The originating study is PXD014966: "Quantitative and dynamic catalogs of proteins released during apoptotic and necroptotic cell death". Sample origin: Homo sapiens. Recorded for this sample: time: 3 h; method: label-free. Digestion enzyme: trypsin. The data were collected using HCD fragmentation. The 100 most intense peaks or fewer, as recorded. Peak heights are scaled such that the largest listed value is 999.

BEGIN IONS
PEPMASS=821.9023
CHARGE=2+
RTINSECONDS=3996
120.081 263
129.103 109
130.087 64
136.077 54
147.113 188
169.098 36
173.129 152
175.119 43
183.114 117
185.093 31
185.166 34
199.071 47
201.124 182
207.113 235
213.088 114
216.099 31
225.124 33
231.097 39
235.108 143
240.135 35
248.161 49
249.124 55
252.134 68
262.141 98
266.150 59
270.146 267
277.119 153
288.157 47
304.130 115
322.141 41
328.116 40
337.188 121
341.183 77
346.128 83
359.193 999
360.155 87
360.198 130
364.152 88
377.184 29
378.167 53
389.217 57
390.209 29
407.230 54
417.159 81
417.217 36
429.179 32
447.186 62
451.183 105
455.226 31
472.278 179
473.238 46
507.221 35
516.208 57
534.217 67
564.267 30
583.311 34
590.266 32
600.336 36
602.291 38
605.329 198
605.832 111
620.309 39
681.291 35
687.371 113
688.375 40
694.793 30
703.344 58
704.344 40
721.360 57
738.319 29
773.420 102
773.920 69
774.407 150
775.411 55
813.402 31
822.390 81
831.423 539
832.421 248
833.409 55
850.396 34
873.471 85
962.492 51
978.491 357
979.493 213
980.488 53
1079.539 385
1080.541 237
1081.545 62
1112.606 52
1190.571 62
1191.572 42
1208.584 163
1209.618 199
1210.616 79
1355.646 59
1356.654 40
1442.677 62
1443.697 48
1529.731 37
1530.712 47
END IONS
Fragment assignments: 147.113 y1+ +K | 262.141 y2+ +D | 359.193 y3+ +P | 472.278 y4+ +L | 600.336 y5+ +Q | 687.371 y6+ +S | 774.407 y7+ +S | 831.423 y8+ +G | 978.491 y9+ +F | 1079.539 y10+ +T | 1208.584 y11+ +E | 1355.646 y12+ +F | 1442.677 y13+ +S | 201.124 b2+ +IS | 288.157 b3+ +S | 564.267 b5+ +FE | 129.103 y1-H2O+ | 130.087 y1-NH3+ | 341.183 y3-H2O+ | 583.311 y5-NH3+ | 1190.571 y11-H2O+ | 183.114 b2-H2O+ | 270.146 b3-H2O+ | 417.217 b4-H2O+ | 173.129 a2+ | 185.093 PD-CO internal | 207.113 SF-CO internal | 213.088 PD internal | 216.099 SQ internal | 231.097 ET internal | 235.108 SF internal | 249.124 TF internal | 277.119 FE internal | 304.130 SSF-H2O internal | 322.141 SSF internal | 360.155 GSSQ internal | 364.152 SFE internal | 378.167 FET internal | 451.183 SSFE internal | 120.081 Imm-F | 360.198 y3+ iso1 | 688.375 y6+ iso1 | 775.411 y7+ iso1 | 832.421 y8+ iso1 | 979.493 y9+ iso1 | 980.488 y9+ iso2 | 1080.541 y10+ iso1 | 1081.545 y10+ iso2 | 1191.572 y11-H2O+ iso1 | 1356.654 y12+ iso1
Candidates, best first:
* ISSFETFGSSQLPDK (confidence 0.99)
PTMs: none; Formula: C73H111N17O26; Calculated monoisotopic mass: 1641.7886 Da; Precursor error: +0.9 ppm; Matched intensity: 71%; From protein: Pro-interleukin-16 (IL16, Q14005); Location: 843-857